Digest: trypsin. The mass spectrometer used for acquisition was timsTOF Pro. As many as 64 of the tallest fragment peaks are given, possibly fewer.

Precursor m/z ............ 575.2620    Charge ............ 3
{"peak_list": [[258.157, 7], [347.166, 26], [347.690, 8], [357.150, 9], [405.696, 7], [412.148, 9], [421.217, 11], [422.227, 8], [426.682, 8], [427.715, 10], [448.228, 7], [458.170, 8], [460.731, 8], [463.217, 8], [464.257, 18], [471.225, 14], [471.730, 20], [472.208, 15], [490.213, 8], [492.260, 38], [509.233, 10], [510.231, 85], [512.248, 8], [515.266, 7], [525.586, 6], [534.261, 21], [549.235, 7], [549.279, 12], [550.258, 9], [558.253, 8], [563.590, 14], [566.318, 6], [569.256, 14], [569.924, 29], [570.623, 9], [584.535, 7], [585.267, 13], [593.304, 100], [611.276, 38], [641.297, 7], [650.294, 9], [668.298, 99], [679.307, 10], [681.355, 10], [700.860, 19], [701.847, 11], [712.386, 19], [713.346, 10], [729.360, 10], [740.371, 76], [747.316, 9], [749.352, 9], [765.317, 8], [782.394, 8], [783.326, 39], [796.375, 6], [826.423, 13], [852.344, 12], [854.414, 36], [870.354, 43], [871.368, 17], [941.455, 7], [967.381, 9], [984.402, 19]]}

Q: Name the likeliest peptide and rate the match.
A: RTYATFNSDGTYN[+0.9840]GR
Probability: 95%

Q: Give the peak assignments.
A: 593.304 = b5, 668.298 = y6, 510.231 = y4, 740.371 = b6, 870.354 = y8, 783.326 = y7, 611.276 = y5, 492.260 = b4, 854.414 = b7, 347.166 = y3, 984.402 = y9, 471.225 = b8++, 569.256 = prec-H2O+++, 826.423 = a7, 852.344 = y8-H2O, 421.217 = b3, 427.715 = b7++, 650.294 = y6-H2O, 967.381 = y9-NH3, 765.317 = y7-H2O, 426.682 = y8-H2O++, 941.455 = b8, 258.157 = b2